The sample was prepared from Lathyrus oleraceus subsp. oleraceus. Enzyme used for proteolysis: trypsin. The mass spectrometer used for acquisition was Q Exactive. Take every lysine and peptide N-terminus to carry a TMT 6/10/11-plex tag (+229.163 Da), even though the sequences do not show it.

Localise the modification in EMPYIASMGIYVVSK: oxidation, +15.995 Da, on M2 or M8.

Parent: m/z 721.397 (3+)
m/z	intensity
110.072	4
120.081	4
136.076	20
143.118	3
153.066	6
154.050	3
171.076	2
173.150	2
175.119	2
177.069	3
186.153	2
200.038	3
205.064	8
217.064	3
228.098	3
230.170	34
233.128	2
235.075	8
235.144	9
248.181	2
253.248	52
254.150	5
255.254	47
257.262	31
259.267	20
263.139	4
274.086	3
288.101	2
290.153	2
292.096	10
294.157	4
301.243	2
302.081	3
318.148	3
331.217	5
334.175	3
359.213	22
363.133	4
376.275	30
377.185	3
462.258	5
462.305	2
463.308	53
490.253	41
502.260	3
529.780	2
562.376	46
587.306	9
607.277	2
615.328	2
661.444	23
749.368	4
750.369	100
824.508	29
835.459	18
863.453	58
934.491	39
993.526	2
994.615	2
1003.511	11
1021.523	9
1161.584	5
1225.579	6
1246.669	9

The location is M8: EMPYIASM[Oxidation]GIYVVSK. Supporting ion data: b2 at 490.253, b4 at 750.369 and b5 at 863.453. Fit: M8, not M2.

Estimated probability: 99%
Labelled peaks: 136.076 is imm(Y), 177.069 is int. M[Oxidation]G-CO, 205.064 is int. M[Oxidation]G, 217.064 is int. SM[Oxidation]-H2O, 230.170 is whole tag, 235.075 is int. SM[Oxidation], 235.144 is int. YV-CO, 263.139 is int. YV, 274.086 is int. SM[Oxidation]G-H2O, 292.096 is int. SM[Oxidation]G, 318.148 is int. M[Oxidation]GI, 331.217 is a1, 334.175 is int. GIY, 359.213 is b1, 363.133 is int. ASM[Oxidation]G, 376.275 is y1, 462.258 is a2, 463.308 is y2, 490.253 is b2, 562.376 is y3, 587.306 is b3, 661.444 is y4, 750.369 is b4, 824.508 is y5, 835.459 is a5, 863.453 is b5, 934.491 is b6, 993.526 is a7, 994.615 is y7, 1003.511 is b7-H2O, 1021.523 is b7, 1161.584 is b9-CH4SO, 1225.579 is b9